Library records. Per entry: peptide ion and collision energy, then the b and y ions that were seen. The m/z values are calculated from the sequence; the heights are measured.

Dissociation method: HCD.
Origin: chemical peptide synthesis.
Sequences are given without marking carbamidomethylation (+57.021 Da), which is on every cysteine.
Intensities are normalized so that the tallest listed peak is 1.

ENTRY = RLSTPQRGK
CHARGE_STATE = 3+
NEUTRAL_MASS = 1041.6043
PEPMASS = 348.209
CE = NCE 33
Ion m/z,norm. int.,assignment
357.224,1.00,b3
585.347,1.00,y5
488.294,0.56,y4
270.192,0.55,b2
147.113,0.45,y1
293.177,0.37,y5++
458.272,0.35,b4
387.217,0.18,y7++
360.235,0.17,y3

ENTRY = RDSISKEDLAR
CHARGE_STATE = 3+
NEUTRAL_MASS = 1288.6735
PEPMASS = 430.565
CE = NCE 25
Ion m/z,norm. int.,assignment
603.310,1.00,y5
474.267,0.73,y4
559.283,0.71,b5
472.251,0.58,b4
408.714,0.43,b7++
359.240,0.38,y3
466.228,0.29,b8++
409.722,0.24,y7++
366.206,0.22,y6++
359.167,0.19,b3
687.378,0.18,b6
246.156,0.17,y2
175.119,0.16,y1
731.405,0.11,y6
509.780,0.09,y9++
818.437,0.09,y7
272.135,0.09,b2
567.293,0.05,y10++
558.288,0.04,b10++
344.193,0.04,b6++
280.145,0.03,b5++
522.770,0.03,b9++
302.158,0.03,y5++
180.124,0.01,y3++
236.629,0.01,b4++
237.637,0.01,y4++
816.421,0.01,b7

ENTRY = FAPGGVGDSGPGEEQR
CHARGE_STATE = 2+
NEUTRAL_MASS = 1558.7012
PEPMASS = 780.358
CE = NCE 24
Ion m/z,norm. int.,assignment
671.305,1.00,y14++
1031.439,0.04,y10
706.824,0.03,y15++
859.390,0.03,y8
529.277,0.02,b6
1341.603,0.02,y14
772.358,0.02,y7
219.113,0.01,b2
715.337,0.01,y6
303.178,0.01,y2
1244.550,0.01,y13
432.220,0.01,y3
974.417,0.01,y9
1187.529,0.01,y12
1130.507,0.01,y11
430.208,0.01,b5
594.268,0.01,y12++
175.119,0.01,y1
701.325,0.01,b8
622.779,0.01,y13++
788.357,0.01,b9
373.187,0.01,b4
586.298,0.01,b7
845.379,0.01,b10
561.263,0.01,y4
316.166,0.01,b3
618.284,0.01,y5
1128.496,0.01,b13
1257.538,0.01,b14
565.757,0.01,y11++
516.223,0.01,y10++
1385.597,0.01,b15
942.432,0.01,b11
999.453,0.01,b12